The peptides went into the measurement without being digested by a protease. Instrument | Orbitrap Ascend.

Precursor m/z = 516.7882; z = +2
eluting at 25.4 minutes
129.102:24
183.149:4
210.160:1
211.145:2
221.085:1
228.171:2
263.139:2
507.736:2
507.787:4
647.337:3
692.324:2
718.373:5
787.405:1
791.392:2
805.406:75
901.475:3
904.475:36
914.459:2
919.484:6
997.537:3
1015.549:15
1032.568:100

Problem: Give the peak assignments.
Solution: 647.337 y5, 718.373 y6, 805.406 y7, 904.475 y8, 228.171 b2, 901.475 b8, 210.160 b2-18, 211.145 b2-17, 507.787 prec-18(2+), 1032.568 prec

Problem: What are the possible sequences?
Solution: KVSATREEL
Estimated probability: 99%

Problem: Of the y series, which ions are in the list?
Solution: y5, y6, y7 and y8.

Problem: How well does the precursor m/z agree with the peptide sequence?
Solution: We calculate m/z 516.7878, so the error is +0.7 ppm.